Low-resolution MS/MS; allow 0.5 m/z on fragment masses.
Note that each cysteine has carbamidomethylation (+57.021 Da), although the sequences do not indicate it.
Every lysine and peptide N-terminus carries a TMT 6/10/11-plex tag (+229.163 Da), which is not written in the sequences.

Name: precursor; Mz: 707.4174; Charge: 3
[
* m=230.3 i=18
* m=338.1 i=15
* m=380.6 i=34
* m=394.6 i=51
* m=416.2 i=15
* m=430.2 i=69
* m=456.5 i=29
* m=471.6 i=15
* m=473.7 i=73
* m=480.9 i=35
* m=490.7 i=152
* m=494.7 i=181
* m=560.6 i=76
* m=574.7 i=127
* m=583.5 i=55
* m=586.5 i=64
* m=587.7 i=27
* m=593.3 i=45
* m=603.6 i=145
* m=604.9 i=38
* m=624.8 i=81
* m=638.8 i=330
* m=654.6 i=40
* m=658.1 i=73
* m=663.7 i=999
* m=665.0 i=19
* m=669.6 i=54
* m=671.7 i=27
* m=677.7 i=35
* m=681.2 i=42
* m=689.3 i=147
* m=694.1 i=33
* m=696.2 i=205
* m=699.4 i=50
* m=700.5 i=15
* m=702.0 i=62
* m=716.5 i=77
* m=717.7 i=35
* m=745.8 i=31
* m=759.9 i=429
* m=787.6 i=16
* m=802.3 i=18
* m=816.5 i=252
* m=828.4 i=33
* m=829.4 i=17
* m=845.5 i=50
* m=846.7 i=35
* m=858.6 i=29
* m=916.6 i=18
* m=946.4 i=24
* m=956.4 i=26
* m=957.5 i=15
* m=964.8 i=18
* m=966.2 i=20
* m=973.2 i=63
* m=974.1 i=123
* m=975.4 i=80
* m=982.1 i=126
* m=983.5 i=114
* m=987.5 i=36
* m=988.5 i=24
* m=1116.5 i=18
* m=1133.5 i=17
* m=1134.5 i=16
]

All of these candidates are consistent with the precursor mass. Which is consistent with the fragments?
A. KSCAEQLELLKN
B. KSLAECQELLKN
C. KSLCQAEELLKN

(B)
Tally of matched b and y ions: 7 for A, 16 for B and 9 for C.

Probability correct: 0.99
Fragment annotation:
  663.7 b11^3
  638.8 b7^2
  494.7 b5^2
  490.7 y2
  603.6 y3
  574.7 b6^2
  716.5 y4
  394.6 b3^2
  717.7 y4+i
  858.6 b4